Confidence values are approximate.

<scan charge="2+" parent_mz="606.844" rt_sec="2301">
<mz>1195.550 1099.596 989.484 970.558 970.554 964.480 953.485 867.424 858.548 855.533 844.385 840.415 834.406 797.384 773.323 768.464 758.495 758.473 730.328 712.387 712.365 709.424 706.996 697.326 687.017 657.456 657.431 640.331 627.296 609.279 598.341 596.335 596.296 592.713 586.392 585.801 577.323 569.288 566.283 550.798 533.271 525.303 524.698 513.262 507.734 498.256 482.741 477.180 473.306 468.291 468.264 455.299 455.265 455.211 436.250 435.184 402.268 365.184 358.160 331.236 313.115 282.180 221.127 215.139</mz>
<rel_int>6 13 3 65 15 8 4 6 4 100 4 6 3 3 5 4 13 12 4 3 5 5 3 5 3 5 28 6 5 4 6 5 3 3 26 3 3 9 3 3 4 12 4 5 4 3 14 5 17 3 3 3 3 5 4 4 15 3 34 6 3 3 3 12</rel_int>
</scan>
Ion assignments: {"331.236": "y3", "402.268": "y4", "473.306": "y5", "586.392": "y6", "657.431": "y7", "758.473": "y8", "855.533": "y9", "970.558": "y10", "1099.596": "y11", "358.160": "b3", "455.211": "b4", "627.296": "b6", "953.485": "b10", "609.279": "b6-H2O", "215.139": "a2", "598.341": "parent-NH3++", "525.303": "internal-PTALAA"}
Match: IEDPTALAAALK
Probability: 0.99
Alternative assignments: none
Modified residues: none; Elemental formula: C54H93N13O18; Calculated monoisotopic mass: 1211.6762 Da; Explained intensity: 62%; Bond coverage: 10 of 11; From protein: Ribose-5-phosphate isomerase A (rpiA, B8GYT0); Protein's organism: Caulobacter vibrioides; Precursor neutral mass: 1211.673 Da; Residues the ladder does not order: L11-K12

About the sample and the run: The material is from Caulobacter vibrioides NA1000. Experimental condition: strain: NA1000; material: whole cells. Protease used: trypsin. The instrument in this experiment was timsTOF Pro.